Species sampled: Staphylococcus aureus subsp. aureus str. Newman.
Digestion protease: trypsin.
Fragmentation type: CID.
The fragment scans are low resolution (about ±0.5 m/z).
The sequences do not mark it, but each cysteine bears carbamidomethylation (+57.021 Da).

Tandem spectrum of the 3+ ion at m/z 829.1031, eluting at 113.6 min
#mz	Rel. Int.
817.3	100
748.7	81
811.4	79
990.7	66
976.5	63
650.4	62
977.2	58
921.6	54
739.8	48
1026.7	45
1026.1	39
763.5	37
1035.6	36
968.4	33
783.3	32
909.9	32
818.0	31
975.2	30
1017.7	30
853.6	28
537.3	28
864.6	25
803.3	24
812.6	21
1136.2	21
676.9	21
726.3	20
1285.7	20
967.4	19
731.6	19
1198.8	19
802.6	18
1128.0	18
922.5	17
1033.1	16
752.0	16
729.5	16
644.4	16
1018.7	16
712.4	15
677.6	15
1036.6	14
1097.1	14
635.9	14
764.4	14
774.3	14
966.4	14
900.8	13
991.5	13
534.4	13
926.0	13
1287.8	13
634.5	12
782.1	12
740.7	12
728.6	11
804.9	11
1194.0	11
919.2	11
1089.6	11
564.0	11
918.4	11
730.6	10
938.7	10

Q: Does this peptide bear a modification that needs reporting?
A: None to report.

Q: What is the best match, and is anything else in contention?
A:
1. VDGYVTNKLPLSYNGTIIDQFK: 99%

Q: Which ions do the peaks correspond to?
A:
ion	m/z
y4	537.3
y5 +I	650.4
y6 +I	763.5
y7 +T	864.6
y8 +G	921.6
y9 +N	1035.6
y10 +Y	1198.8
y11 +S	1285.7
y13^2+ +PL	748.7
y14^2+ +L	804.9
y16^2+ +NK	926.0
y17^2+ +T	976.5
y18^2+ +V	1026.1
y20^2+ +GY	1136.2
y21^2+ +D	1194.0
b5	534.4
b9	990.7
b12 +PLS	1287.8
b12^2+	644.4
b14^2+ +YN	783.3
b15^2+ +G	811.4
b18^2+ +TII	975.2
b15-H2O^2+	802.6
y6 iso1	764.4
y8 iso1	922.5
b9 iso1	991.5
y9 iso1	1036.6

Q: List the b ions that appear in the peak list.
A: b5, b9, b12, b14, b15 and b18.